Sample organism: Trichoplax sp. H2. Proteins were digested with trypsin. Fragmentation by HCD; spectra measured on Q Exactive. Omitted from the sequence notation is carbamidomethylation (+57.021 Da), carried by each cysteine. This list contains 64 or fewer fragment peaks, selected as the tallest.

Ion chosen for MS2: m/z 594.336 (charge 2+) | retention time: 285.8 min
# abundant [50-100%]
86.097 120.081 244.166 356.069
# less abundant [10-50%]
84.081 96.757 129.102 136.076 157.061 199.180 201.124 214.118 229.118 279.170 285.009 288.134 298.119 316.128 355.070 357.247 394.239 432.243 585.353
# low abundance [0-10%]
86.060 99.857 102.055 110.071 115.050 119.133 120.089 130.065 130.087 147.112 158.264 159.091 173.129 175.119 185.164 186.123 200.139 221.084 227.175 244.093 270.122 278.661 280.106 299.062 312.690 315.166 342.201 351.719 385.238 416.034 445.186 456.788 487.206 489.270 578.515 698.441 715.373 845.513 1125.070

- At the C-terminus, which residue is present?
  Lysine, K.

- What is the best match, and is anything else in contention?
  1) GGVEFLDIIPK (very strong, 99%)

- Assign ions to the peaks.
  y1 (147.112) | y2 (244.166) | y3 (357.247) | y5 (585.353) | y6 (698.441) | y7 (845.513) | b2 (115.050) | b3 (214.118) | y1-H2O (129.102) | y1-NH3 (130.087) | a3 (186.123) | int(LDI) (342.201) | int(VEFL) (489.270) | imm. K-NH3 (84.081) | imm. L/I (86.097) | imm. E (102.055) | imm. F (120.081)

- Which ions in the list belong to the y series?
  y1, y2, y3, y5, y6 and y7.

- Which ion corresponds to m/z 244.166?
  That's y2 at m/z 244.166, in other words the last 2 residues (PK), charge 1+.